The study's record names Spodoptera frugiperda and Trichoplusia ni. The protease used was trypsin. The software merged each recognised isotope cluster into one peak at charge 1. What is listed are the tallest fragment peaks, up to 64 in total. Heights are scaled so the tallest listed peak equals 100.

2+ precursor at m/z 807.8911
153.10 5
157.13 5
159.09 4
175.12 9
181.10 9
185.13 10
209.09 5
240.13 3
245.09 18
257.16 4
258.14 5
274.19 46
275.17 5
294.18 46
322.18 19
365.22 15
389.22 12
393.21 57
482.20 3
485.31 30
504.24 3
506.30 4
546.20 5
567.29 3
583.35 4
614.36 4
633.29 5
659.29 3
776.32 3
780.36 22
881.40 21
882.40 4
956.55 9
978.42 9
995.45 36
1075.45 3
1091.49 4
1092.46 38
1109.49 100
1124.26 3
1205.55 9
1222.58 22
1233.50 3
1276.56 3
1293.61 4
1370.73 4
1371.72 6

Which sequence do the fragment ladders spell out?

The precursor at m/z 807.8911 with charge 2+ has a neutral mass of 1613.768 Da.

y ladder, read from the C-terminal end, beginning with water plus a proton (19.018):
y1 175.12: +156.10 = R
y2 274.19: +99.07 = V
y3 389.22: +115.03 = D
y4 504.24: +115.02 = D
y5 633.29: +129.05 = E
y6 780.36: +147.07 = F
y7 881.40: +101.04 = T
y8 995.45: +114.05 = N
y9 1109.49: +114.04 = N
y10 1222.58: +113.09 = L/I
y11 1293.61: +71.03 = A
Delta (MH+ - last y): 321.16 = a stretch that the mass alone does not identify

b ions, from the N-terminus, starting at a proton (1.007):
b2 209.09: +208.08 = possibly A + H (order not shown)
b3 322.18: +113.09 = L/I
b4 393.21: +71.03 = A
b5 506.30: +113.09 = L/I

So far the sequence reads (208.08 Da)LALNNTFEDDVR, with masses in place of the unread parts. Each L may be isoleucine.

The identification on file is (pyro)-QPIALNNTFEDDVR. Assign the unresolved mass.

208.08 = (pyro)-QP (calculated 208.085)
Peptide mass: 1613.769 Da (calculated).

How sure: very strong
Peak labels: 157.13 [internal-IA-28], 175.12 [y1], 181.10 [a2], 185.13 [internal-IA], 209.09 [b2], 257.16 [y2-17], 274.19 [y2], 294.18 [a3], 322.18 [b3], 365.22 [a4], 389.22 [y3], 393.21 [b4], 504.24 [y4], 506.30 [b5], 633.29 [y5], 780.36 [y6], 881.40 [y7], 978.42 [y8-17], 995.45 [y8], 1091.49 [y9-18], 1092.46 [y9-17], 1109.49 [y9], 1205.55 [y10-17], 1222.58 [y10], 1293.61 [y11]